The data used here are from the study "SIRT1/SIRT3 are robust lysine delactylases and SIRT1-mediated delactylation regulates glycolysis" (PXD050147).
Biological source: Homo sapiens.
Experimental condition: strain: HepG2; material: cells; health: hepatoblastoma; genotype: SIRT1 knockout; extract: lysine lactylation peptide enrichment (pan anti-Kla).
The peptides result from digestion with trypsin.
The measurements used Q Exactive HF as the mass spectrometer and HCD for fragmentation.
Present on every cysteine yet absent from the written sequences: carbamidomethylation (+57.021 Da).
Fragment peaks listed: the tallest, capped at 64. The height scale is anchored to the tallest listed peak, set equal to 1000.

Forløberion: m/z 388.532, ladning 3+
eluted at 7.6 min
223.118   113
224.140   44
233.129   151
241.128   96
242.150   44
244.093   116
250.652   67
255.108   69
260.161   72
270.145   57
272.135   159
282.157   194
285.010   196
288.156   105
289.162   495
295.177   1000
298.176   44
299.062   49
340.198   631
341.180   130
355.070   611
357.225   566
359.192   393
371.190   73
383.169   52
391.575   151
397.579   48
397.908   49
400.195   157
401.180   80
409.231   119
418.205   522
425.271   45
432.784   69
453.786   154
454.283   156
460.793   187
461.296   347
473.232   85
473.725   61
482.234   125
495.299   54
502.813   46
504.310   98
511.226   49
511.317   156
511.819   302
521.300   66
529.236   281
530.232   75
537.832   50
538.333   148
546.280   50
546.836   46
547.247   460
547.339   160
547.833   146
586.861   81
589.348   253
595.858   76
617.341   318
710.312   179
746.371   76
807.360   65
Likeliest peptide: K(lac)RPYEENR
Probability: 75%
Next best: something else, probability 25%
Measured neutral mass: 1162.574 Da
Fragment annotation:
| m/z | ion |
|---|---|
| 289.16 | y2 |
| 418.21 | y3 |
| 547.25 | y4 |
| 710.31 | y5 |
| 807.36 | y6 |
| 482.23 | y7^2 |
| 357.23 | b2 |
| 454.28 | b3 |
| 617.34 | b4 |
| 272.14 | y2-NH3 |
| 400.20 | y3-H2O |
| 401.18 | y3-NH3 |
| 529.24 | y4-H2O |
| 473.23 | y7-H2O^2 |
| 473.73 | y7-NH3^2 |
| 340.20 | b2-NH3 |
| 589.35 | a4 |